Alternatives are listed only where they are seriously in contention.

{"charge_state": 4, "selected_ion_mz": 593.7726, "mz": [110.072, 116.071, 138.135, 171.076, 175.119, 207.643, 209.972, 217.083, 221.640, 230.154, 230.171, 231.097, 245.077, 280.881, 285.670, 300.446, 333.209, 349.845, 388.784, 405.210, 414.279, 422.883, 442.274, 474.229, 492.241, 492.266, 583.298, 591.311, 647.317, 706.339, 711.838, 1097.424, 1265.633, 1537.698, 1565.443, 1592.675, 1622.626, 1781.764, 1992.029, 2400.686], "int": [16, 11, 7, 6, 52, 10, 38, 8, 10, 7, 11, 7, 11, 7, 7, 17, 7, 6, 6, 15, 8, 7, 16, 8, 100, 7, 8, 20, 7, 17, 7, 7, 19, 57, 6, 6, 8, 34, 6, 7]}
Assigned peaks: imm(H) = 110.072, y1 = 175.119, int. DE-28 = 217.083, b1^2 = 221.640, int. TE = 231.097, int. DE = 245.077, b2^2 = 285.670, y3 = 405.210, a1 = 414.279, b1 = 442.274, y4-18 = 474.229, y4 = 492.241, y5 = 591.311, b8^2 = 647.317, y6 = 706.339, b9^2 = 711.838, b10 = 1537.698, b12 = 1781.764
First choice: [TMTpro]-HQGHRDEEEDEDVSTER (almost certain, 99%)
Mods: a TMTpro tag on the N-terminus
Elemental formula: C88[13C]7H147N29[15N]2O40
Calculated monoisotopic mass: 2371.0597 Da
Matched intensity: 65%
Backbone bonds with an ion: 10 of 16
Protein's organism: Homo sapiens
Measured neutral mass: 2371.061 Da
Order taken from the database: G3-E8, T15-E16

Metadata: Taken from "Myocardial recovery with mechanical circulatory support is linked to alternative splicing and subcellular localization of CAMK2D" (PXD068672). Species of origin: Homo sapiens. Recorded for this sample: material: left ventricular myocardium. The digestion used trypsin. Instrument | Q Exactive HF-X. The peak lists were processed by MaxQuant, which moves fragments of known charge to their 1+ m/z.